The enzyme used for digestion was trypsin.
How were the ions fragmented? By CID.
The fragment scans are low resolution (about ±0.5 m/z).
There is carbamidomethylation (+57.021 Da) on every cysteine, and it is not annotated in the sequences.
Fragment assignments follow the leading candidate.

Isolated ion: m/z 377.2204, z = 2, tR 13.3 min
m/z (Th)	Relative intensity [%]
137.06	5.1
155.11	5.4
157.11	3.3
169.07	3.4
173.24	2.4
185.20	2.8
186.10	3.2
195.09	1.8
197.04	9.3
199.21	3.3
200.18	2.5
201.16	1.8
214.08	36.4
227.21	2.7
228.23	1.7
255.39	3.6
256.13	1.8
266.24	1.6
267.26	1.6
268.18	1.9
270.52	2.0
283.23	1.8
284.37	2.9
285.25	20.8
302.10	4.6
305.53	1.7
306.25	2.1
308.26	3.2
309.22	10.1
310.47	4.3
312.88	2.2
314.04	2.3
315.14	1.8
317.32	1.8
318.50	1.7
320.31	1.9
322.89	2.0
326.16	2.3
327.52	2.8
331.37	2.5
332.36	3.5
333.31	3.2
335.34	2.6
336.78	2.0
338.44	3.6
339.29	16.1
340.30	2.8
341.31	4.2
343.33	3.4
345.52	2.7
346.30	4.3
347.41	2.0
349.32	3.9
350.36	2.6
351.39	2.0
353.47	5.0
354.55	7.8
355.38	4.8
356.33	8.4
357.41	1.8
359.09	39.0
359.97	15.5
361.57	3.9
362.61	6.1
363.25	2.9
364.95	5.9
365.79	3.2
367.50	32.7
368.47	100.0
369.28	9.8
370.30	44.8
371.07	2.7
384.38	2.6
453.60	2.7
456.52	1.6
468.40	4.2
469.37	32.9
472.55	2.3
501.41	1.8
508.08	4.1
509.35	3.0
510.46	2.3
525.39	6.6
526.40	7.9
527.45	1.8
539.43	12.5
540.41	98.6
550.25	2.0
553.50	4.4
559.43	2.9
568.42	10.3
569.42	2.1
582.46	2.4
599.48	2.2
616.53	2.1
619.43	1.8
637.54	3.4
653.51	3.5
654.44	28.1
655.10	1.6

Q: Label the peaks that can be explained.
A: y1+ = 155.11 | y3+ = 370.30 | y4+ = 469.37 | y5+ = 540.41 | y6+ = 654.44 | b2+ = 214.08 | b3+ = 285.25 | b4+ = 384.38 | b6+ = 599.48 | b2-NH3+ = 197.04 | a4+ = 356.33 | parent-H2O++ = 368.47

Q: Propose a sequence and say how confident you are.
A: VNAVSQK[Label:13C(6)15N(2)]
Reliability: confident, 99%

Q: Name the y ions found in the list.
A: y1, y3, y4, y5 and y6.

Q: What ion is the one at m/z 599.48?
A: For m/z 599.48, the assignment is b6+: the first 6 residues (VNAVSQ), charge 1+.

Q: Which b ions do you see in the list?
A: b2, b3, b4 and b6.